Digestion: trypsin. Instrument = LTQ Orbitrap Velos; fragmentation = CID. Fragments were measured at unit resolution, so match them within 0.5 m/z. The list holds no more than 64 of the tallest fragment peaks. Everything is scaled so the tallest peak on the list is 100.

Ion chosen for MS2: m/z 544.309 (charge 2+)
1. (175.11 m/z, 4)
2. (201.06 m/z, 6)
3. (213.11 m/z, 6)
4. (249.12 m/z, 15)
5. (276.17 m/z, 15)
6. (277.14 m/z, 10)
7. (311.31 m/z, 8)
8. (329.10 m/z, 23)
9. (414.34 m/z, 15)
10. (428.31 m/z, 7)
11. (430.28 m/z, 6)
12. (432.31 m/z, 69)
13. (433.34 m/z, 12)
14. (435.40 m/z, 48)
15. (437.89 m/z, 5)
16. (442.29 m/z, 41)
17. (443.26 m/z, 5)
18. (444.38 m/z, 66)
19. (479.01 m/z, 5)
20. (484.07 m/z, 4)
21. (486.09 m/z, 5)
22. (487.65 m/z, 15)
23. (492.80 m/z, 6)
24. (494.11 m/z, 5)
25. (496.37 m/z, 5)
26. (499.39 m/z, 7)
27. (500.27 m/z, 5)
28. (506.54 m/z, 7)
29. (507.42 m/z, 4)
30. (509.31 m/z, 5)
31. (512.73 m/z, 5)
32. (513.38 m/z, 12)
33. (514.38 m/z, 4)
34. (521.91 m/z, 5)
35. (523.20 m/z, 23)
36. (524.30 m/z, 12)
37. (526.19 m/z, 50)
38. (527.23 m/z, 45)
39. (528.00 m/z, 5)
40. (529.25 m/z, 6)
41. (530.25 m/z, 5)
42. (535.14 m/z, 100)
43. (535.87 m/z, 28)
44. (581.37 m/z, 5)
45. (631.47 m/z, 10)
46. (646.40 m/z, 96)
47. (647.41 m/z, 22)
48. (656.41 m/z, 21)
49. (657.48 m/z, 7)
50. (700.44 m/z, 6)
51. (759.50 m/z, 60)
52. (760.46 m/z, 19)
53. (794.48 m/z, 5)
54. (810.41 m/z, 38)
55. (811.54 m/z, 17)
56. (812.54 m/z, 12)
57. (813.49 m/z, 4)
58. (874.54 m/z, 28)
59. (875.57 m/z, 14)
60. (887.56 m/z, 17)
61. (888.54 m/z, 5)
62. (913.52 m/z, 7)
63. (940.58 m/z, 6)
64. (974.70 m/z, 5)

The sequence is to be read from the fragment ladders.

For precursor m/z 544.309 and charge 2+: neutral mass 1086.603 Da.

With water plus a proton (19.018) as the starting point, the y ladder from the C-terminus reads:
y1 175.11: +156.09 = R
y2 276.17: +101.06 = T
y? 432.31: +156.14 = a mass that would fit R, or G + V
y? 646.40: +214.09 = a mass that would fit D + V, or L/I + T
y? 759.50: +113.10 = L/I
y? 887.56: +128.06 = K/Q
y? 974.70: +87.14 = S
Interval from the last y ion to the full peptide (MH+): 112.91 = L/I

b ladder, read from the N-terminal end, beginning with a proton (1.007):
b2 201.06: +200.05 = a mass that would fit A + E, or L/I + S, or T + V
b3 329.10: +128.04 = K/Q
b4 442.29: +113.19 = L/I
b6 656.41: +214.12 = a mass that would fit D + V, or L/I + T
b? 812.54: +156.13 = a mass that would fit R, or G + V
b? 913.52: +100.98 = T
Going from the last b ion to the whole peptide (MH+ minus water): 156.08 = R

From these steps alone: LS(K/Q)L[214.12 Da][156.13 Da]TR. L = Leu or Ile.

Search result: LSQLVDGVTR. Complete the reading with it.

Gap 214.12 -> VD (214.095)
Gap 156.13 -> GV (156.090)
The peptide's calculated mass is 1086.603 Da.

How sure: 99%
Annotation: y(1) at 175.11 | y(2) at 276.17 | y(4) at 432.31 | y(6) at 646.40 | y(7) at 759.50 | y(8) at 887.56 | y(8)^2+ at 444.38 | y(9) at 974.70 | b(2) at 201.06 | b(3) at 329.10 | b(4) at 442.29 | b(6) at 656.41 | b(8) at 812.54 | b(9) at 913.52 | y(5)-H2O at 529.25 | y(8)-H2O^2+ at 435.40 | b(3)-H2O at 311.31 | b(8)-H2O at 794.48 | a(5) at 513.38 | a(4) or y(4)-H2O at 414.34 | precursor-H2O^2+ at 535.14 | y(4) isotope at 433.34 | b(4) isotope at 443.26 | y(6) isotope at 647.41 | b(6) isotope at 657.48 | y(7) isotope at 760.46 | b(8) isotope at 813.49 | y(8) isotope at 888.54